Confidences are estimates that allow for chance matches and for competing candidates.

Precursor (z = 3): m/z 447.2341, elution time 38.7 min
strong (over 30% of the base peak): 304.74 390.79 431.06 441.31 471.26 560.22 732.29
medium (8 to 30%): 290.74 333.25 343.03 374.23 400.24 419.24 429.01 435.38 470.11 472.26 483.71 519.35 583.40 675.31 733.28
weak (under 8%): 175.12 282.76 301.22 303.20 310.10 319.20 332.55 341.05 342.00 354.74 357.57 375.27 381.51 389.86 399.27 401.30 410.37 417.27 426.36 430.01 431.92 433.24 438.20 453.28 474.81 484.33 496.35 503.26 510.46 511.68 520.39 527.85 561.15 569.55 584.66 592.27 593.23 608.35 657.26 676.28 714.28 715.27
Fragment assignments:
| m/z | ion |
|---|---|
| 175.12 | y1 |
| 303.20 | y2 |
| 374.23 | y3 |
| 503.26 | y4 |
| 560.22 | y5 |
| 675.31 | y6 |
| 732.29 | y7 |
| 435.38 | y8^2 |
| 290.74 | y8^3 |
| 400.24 | b2 |
| 471.26 | b3 |
| 608.35 | b4 |
| 304.74 | b4^2 |
| 333.25 | b5^2 |
| 390.79 | b6^2 |
| 419.24 | b7^2 |
| 483.71 | b8^2 |
| 519.35 | b9^2 |
| 583.40 | b10^2 |
| 714.28 | y7-18 |
| 453.28 | b3-18 |
| 441.31 | precursor-18^3 |
| 375.27 | y3+i |
| 401.30 | b2+i |
| 472.26 | b3+i |
| 561.15 | y5+i |
| 676.28 | y6+i |
| 715.27 | y7-18+i |
| 733.28 | y7+i |
Proposed peptide: [TMT6plex]-AVAHGDGEAQR (99%)
Calculated monoisotopic mass: 1338.6843 Da; Mass error: -2.9 ppm; Explained intensity: 78%; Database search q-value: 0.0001; Taxon: Rattus norvegicus

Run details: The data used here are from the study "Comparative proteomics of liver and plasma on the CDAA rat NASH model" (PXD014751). The sample comes from Rattus norvegicus. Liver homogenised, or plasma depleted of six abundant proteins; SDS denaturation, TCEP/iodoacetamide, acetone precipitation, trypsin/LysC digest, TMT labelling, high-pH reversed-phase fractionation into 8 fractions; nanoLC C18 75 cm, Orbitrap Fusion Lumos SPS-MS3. Conditions of this sample: strain: Han Wistar (RjHan:WI); time: 12 weeks on diet; diet: CDAA and CSAA animals mixed in one TMT plex. Peptides were produced with trypsin as the protease. Instrument = Orbitrap Fusion Lumos; fragmentation = CID. Fragments were measured at unit resolution, so match them within 0.5 m/z.